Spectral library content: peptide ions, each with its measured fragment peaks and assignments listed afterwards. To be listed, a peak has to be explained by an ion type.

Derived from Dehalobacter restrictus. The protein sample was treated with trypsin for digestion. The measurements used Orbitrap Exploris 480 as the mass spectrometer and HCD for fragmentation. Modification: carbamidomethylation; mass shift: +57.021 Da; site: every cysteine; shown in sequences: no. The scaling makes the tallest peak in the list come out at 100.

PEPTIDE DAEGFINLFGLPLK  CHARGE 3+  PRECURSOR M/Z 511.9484
901.549(10%) y8
860.415(4%) b8
787.505(8%) y7
674.422(39%) y6
633.287(5%) b6
527.355(47%) y5
520.202(22%) b5
502.194(6%) b5-18
492.209(14%) a5
470.335(10%) y4
415.233(3%) internal FGLP
375.203(6%) internal FIN
373.135(12%) b4
357.250(100%) y3
339.240(6%) y3-18
334.140(7%) internal EGF
318.182(8%) internal GFI
268.166(5%) internal GLP
260.198(11%) y2
187.071(33%) b2
169.060(4%) b2-18
159.076(47%) a2
147.113(45%) y1
130.086(17%) y1-17
129.102(23%) y1-18
120.081(94%) imm. F
How sure: very strong

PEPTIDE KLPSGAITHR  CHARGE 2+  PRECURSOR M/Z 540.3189
951.536(8%) y9
838.452(100%) y8
821.427(5%) y8-17
820.443(3%) y8-18
741.399(30%) y7
723.387(1%) y7-18
654.368(18%) y6
597.346(3%) y5
526.309(6%) y4
476.272(4%) y9^2
426.235(2%) internal PSGAI
419.730(57%) y8^2
413.225(5%) y3
410.725(3%) y8-18^2
396.199(1%) y3-17
371.204(5%) y7^2
327.687(1%) y6^2
313.151(4%) internal PSGA
312.178(2%) y2
242.187(8%) b2
242.114(2%) internal PSG
225.160(2%) b2-17
224.176(5%) b2-18
214.192(1%) a2
211.144(1%) internal LP
185.092(5%) internal PS
175.119(9%) y1
157.097(5%) internal PS-28
110.071(2%) imm. H
How sure: very strong

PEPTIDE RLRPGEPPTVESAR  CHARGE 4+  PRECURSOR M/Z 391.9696
692.384(11%) b6-17
662.342(5%) y6
561.300(23%) y5
552.319(10%) b10^2
543.309(8%) b10-18^2
502.785(64%) b9^2
493.780(69%) b9-18^2
464.249(4%) b13^3
462.230(92%) y4
452.261(8%) b8^2
444.219(22%) y4-18
420.221(4%) y8-17^2
403.735(94%) b7^2
355.209(100%) b6^2
333.188(51%) y3
290.687(5%) b5^2
270.193(5%) b2
253.167(6%) b2-17
246.157(16%) y2
229.130(8%) y2-17
175.119(52%) y1
158.092(20%) y1-17
112.087(9%) imm. R-17
How sure: very strong

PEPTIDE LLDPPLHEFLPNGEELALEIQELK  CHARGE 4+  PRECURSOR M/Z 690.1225
1185.673(10%) y10
1175.645(70%) b10
1062.562(28%) b9
1056.628(22%) y9
943.546(75%) y8
872.509(98%) y7
851.930(15%) b15^2 iso1
851.428(10%) b15^2
786.907(11%) b14^2
759.424(84%) y6
741.416(10%) y6-18
722.379(15%) b13^2
721.366(24%) internal PPLHEF
640.291(10%) internal PNGEEL
630.382(60%) y5
588.326(14%) b10^2
527.210(46%) internal PNGEE
517.298(27%) y4
500.273(15%) y4-17
500.233(10%) internal EIQE
499.288(11%) y4-18
484.277(6%) internal LEIQ
427.255(7%) internal ELAL
398.167(36%) internal PNGE
389.239(18%) y3
371.229(15%) y3-18
371.193(25%) internal EIQ
353.184(8%) internal EIQ-18
342.202(33%) b3
316.113(11%) internal GEE
314.172(12%) internal ELA
269.125(23%) internal PNG
261.160(5%) internal FL
260.198(20%) y2
259.093(7%) internal EE
258.109(18%) internal QE
243.134(31%) internal EL
242.150(18%) internal IQ
241.083(7%) internal EE-18
227.176(51%) b2
225.124(5%) internal EL-18
215.139(19%) internal EL-28
212.103(29%) internal PN
199.181(100%) a2
187.071(17%) internal GE
185.128(17%) internal LA
157.134(22%) internal LA-28
147.113(27%) y1
130.086(12%) y1-17
129.102(14%) y1-18
120.081(20%) imm. F
How sure: very strong